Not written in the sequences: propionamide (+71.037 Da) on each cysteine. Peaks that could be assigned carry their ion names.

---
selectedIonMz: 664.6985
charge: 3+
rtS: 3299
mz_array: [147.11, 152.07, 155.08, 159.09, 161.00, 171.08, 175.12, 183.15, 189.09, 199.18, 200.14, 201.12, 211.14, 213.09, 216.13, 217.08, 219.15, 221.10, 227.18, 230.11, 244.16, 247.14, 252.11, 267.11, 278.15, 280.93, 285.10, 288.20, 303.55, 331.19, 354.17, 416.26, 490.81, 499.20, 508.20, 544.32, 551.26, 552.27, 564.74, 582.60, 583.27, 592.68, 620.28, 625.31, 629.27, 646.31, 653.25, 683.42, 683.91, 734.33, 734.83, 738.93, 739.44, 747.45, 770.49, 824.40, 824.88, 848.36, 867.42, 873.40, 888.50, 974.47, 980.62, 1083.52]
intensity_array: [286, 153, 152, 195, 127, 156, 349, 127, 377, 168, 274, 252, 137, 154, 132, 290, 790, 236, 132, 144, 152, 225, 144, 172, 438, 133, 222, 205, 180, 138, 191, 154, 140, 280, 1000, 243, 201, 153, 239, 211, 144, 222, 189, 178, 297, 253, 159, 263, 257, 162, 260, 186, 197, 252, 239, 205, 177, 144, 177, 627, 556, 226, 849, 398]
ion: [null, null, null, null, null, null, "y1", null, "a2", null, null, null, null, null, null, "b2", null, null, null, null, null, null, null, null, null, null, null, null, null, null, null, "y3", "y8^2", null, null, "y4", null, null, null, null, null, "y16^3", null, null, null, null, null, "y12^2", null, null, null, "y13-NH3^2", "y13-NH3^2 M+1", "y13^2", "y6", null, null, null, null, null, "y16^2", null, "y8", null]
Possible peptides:
* SEGPQQGEAKPLLLQLQR (prob. 0.90)
Modifications: none | Chemical formula: C86H146N26O28 | Mass error: -3.2 ppm | Explained intensity: 27% | Backbone bonds with an ion: 8 of 17 | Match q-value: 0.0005 | Source protein: Cullin 7 (CUL7, E1BK00) | Species: Bos taurus | Order not shown by the fragments: S1-E2, G3-Q5, G7-K10, P11-L12, L16-Q17

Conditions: The sample was prepared from Bos taurus. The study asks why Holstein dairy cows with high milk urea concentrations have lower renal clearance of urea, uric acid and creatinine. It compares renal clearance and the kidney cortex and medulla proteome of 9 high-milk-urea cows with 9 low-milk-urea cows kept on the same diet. Experimental condition: strain: German Holstein; material: kidney cortex and medulla; medium: total mixed ration, 15% crude protein. Digest: trypsin. Instrument used: Q Exactive HF.